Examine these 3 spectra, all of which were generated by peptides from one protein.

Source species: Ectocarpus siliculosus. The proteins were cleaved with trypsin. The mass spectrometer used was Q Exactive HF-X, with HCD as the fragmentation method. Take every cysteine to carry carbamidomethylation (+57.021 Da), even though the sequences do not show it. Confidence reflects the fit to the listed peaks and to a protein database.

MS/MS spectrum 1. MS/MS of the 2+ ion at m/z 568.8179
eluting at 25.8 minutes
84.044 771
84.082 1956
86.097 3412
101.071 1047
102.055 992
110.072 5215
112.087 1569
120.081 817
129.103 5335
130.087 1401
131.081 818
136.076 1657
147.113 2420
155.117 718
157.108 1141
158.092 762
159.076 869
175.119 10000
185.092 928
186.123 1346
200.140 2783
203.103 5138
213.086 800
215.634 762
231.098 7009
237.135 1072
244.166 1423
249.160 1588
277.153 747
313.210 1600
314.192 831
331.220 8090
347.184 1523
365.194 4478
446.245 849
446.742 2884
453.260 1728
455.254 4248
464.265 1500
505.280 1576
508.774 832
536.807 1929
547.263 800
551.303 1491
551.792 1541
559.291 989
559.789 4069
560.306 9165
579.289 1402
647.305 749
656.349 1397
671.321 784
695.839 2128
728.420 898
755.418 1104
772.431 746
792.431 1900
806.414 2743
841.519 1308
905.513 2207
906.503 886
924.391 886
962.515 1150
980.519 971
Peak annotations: 175.119 is y1 | 331.220 is y2 | 446.245 is y3 | 455.254 is y7²⁺ | 365.194 is b3 | 464.265 is b4 | 806.414 is b7 | 962.515 is b8 | 157.108 is y1-H2O | 158.092 is y1-NH3 | 313.210 is y2-H2O | 314.192 is y2-NH3 | 656.349 is y5-NH3 | 755.418 is y6-NH3 | 446.742 is y7-NH3²⁺ | 347.184 is b3-H2O | 200.140 is a2 | 560.306 is p-NH3²⁺ | 237.135 is HV internal | 86.097 is imm L/I | 110.072 is imm H | 112.087 is imm R-NH3
Likeliest peptide: NLHVNLDRR 99%

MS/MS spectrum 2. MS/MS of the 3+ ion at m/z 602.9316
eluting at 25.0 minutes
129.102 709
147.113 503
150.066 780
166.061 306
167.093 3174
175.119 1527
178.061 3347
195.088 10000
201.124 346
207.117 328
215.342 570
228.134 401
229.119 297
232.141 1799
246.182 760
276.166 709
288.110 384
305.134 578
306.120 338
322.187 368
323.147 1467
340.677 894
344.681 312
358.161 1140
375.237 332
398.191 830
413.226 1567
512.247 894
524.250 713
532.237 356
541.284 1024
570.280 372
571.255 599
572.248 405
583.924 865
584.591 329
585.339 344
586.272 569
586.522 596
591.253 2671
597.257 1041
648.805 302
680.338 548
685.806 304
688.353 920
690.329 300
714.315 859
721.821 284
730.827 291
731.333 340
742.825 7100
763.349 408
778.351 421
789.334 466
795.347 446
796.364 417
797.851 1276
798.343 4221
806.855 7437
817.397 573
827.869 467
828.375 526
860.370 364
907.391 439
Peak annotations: 175.119 is y1 | 232.141 is y2 | 524.250 is y4 | 340.677 is y5²⁺ | 398.191 is y6²⁺ | 512.247 is y8²⁺ | 685.806 is y11²⁺ | 714.315 is y12²⁺ | 742.825 is y13²⁺ | 806.855 is y14²⁺ | 583.924 is y15³⁺ | 195.088 is b2 | 323.147 is b3 | 778.351 is y6-NH3 | 907.391 is y7-NH3 | 797.851 is y14-H2O²⁺ | 798.343 is y14-NH3²⁺ | 305.134 is b3-H2O | 306.120 is b3-NH3 | 167.093 is a2 | 597.257 is p-NH3³⁺ | 201.124 is EV-CO internal | 229.119 is EV internal | 358.161 is EVE internal
Likeliest peptide: GHQGGSMEVEDRYEGR 99%

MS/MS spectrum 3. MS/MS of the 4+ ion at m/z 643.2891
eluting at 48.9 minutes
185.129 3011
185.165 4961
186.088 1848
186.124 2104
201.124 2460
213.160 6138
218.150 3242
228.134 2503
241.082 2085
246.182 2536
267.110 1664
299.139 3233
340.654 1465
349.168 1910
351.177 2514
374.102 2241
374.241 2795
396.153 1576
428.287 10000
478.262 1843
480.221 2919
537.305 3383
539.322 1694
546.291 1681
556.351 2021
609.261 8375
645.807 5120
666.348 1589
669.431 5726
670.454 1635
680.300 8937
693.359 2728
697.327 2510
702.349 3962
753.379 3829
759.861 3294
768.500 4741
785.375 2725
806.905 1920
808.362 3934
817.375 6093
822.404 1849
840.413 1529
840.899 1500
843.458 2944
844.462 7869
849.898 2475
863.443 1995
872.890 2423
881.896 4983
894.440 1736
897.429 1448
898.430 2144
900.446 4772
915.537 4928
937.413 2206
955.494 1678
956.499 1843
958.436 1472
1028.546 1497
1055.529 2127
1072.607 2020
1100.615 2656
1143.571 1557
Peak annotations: 246.182 is y2 | 374.241 is y4 | 537.305 is y5 | 666.348 is y6 | 753.379 is y7 | 900.446 is y8 | 1028.546 is y9 | 1143.571 is y10 | 645.807 is y11²⁺ | 702.349 is y12²⁺ | 759.861 is y13²⁺ | 817.375 is y14²⁺ | 881.896 is y15²⁺ | 351.177 is b3 | 480.221 is b4 | 609.261 is b5 | 680.300 is b6 | 340.654 is b6²⁺ | 808.362 is b7 | 785.375 is y14-CH4SO²⁺ | 849.898 is y15-CH4SO²⁺ | 872.890 is y15-H2O²⁺ | 186.124 is a2 | 228.134 is GAV internal | 267.110 is HE internal | 396.153 is HEE internal
Likeliest peptide: NVHEEAQEDDIM[Oxidation]DKFSEYGAVK 99%
Probably mixed in: IAGQM[Oxidation]VLQPIAK [z=2] - 185.129 is b2 | 218.150 is y2 | 428.287 is y4 | 556.351 is y5 | 669.431 is y6 | 768.500 is y7 | 915.537 is y8 | 1100.615 is y10

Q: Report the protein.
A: RNA-binding protein 8A (Esi_0189_0043, D7FPG0).

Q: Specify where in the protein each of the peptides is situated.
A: GHQGGSMEVEDRYEGR (64-79), NVHEEAQEDDIMDKFSEYGAVK (107-128), NLHVNLDRR (129-137).

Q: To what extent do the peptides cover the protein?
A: 47 of 192 residues, which is 24%.